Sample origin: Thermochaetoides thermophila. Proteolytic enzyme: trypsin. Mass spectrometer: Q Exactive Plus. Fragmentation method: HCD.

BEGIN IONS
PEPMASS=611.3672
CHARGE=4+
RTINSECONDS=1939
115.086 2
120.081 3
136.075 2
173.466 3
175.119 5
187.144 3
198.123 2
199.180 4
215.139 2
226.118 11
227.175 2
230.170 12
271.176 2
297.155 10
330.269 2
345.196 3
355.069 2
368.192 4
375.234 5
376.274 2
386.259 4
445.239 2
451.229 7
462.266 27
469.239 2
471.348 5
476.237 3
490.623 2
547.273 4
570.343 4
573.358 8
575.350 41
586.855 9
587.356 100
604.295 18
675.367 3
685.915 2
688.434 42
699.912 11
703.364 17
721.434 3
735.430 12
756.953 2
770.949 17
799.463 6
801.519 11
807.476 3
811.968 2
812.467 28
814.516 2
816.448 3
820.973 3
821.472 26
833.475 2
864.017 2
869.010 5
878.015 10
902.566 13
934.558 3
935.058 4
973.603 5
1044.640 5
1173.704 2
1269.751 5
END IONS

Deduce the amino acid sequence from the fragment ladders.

The precursor m/z of 611.3672 at charge 4+ translates to a neutral mass of 2441.440 Da.

Starting from water plus a proton (19.018), the y series reads from the C-terminus:
y1 175.119: +156.101 = R
y3 375.234: +200.115 = tentatively L/I + S, or T + V, order unknown
y4 462.266: +87.032 = S
y5 575.350: +113.084 = L/I
y6 688.434: +113.084 = L/I
y7 801.519: +113.085 = L/I
y8 902.566: +101.047 = T
y9 973.603: +71.037 = A
y10 1044.640: +71.037 = A
y12 1269.751: +225.111 = tentatively P + Q, order unknown
Mass difference, last y ion to MH+: 1172.70 = an unassigned stretch

Start at 1.007 (a proton) and follow the b series from the N-terminus:
b1 345.196: +344.189 = D with the terminal +229.16
b2 476.237: +131.041 = M
b3 547.273: +71.036 = A
b4 604.295: +57.022 = G
b5 703.364: +99.069 = V
b6 816.448: +113.084 = L/I
b7 1173.704: +357.256 = K(+229.16)

Sequence with mass gaps: (tmt)-DMAGVLK(tmt)[225.111]AATLLLS[200.115]R. Read L as L or I.

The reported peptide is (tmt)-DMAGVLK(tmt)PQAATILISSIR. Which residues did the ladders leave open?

225.111 = PQ (calculated 225.111)
200.115 = SI (calculated 200.116)
The peptide's calculated mass is 2441.445 Da.

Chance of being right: 99%
Peak assignments: 175.119 is y1, 375.234 is y3, 462.266 is y4, 575.350 is y5, 688.434 is y6, 801.519 is y7, 902.566 is y8, 973.603 is y9, 1044.640 is y10, 586.855 is y11²⁺, 1269.751 is y12, 345.196 is b1, 476.237 is b2, 547.273 is b3, 604.295 is b4, 703.364 is b5, 816.448 is b6, 1173.704 is b7, 587.356 is b7²⁺, 699.912 is b9²⁺, 735.430 is b10²⁺, 770.949 is b11²⁺, 821.472 is b12²⁺, 878.015 is b13²⁺, 934.558 is b14²⁺, 271.176 is y2-NH3, 445.239 is y4-NH3, 812.467 is b12-H2O²⁺, 869.010 is b13-H2O²⁺, 675.367 is a5, 187.144 is int. TI-CO, 198.123 is int. PQ-CO, 199.180 is int. IL-CO, 215.139 is int. TI, 226.118 is int. PQ, 227.175 is int. IL, 297.155 is int. PQA, 368.192 is int. PQAA, 469.239 is int. PQAAT, 471.348 is int. LK(tmt), 230.170 is intact tag, 935.058 is b14²⁺ 13C